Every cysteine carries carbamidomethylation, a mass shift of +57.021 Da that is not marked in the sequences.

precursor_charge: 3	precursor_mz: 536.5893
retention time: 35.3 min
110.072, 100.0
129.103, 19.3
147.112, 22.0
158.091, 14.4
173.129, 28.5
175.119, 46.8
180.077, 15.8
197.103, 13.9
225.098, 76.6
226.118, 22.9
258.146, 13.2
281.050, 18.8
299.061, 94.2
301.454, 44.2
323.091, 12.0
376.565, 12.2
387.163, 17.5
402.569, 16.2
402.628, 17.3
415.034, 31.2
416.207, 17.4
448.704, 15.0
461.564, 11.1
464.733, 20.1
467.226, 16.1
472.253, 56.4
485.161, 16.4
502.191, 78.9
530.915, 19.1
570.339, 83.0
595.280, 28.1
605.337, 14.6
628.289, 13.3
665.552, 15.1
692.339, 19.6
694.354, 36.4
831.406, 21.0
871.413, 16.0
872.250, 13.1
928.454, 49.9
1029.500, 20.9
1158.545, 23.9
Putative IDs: {"HSPQETPHVQYER": "99%"}
Mods: none
Formula: C69H102N22O23
Calculated monoisotopic mass: 1606.7488 Da
Bonds covered: 9 of 12
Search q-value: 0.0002
Neutral mass: 1606.746 Da
Peak assignments: 175.119 -> y1 | 467.226 -> y3 | 595.280 -> y4 | 694.354 -> y5 | 831.406 -> y6 | 416.207 -> y6++ | 928.454 -> y7 | 464.733 -> y7++ | 1029.500 -> y8 | 1158.545 -> y9 | 692.339 -> y11++ | 225.098 -> b2 | 158.091 -> y1-NH3 | 448.704 -> b8-H2O++ | 197.103 -> a2 | 530.915 -> precursor-NH3+++ | 226.118 -> internal PQ | 110.072 -> imm H

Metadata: Sample species: Sus scrofa domesticus. Cleavage enzyme: trypsin. Setup: Q Exactive HF, HCD.